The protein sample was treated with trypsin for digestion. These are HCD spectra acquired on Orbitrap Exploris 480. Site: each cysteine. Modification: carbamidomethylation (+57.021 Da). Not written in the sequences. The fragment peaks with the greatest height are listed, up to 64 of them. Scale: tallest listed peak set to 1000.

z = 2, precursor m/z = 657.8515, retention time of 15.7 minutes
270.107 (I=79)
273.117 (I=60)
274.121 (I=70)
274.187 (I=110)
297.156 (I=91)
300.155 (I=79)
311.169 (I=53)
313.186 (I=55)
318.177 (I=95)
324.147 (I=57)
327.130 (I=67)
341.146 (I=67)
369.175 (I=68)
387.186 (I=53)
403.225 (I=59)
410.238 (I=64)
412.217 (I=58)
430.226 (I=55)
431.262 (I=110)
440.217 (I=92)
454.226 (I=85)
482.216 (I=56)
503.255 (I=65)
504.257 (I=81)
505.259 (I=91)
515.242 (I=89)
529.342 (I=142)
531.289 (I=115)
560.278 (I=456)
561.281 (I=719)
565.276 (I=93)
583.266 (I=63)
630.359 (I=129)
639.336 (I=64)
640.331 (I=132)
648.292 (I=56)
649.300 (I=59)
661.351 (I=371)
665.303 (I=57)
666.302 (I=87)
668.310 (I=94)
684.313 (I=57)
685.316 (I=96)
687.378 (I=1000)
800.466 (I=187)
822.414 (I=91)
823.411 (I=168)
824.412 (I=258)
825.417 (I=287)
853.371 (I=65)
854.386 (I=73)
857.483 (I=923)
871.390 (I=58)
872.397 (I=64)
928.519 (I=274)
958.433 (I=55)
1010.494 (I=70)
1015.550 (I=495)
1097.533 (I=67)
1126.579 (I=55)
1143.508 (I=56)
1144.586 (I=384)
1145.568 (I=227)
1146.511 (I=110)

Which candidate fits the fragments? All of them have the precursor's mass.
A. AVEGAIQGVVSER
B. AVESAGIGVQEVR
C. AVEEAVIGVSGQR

AVESAGIGVQEVR, candidate B. Matching b and y ions: 3 for A, 13 for B and 3 for C.

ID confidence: firm
Assignments:
ion	m/z
y2	274.187
y3	403.225
y4	531.289
y5	630.359
y6	687.378
y7	800.466
y8	857.483
y9	928.519
y10	1015.550
y11	1144.586
b3	300.155
b4	387.186
b6	515.242
y11-H2O	1126.579
b4-H2O	369.175
b5-H2O	440.217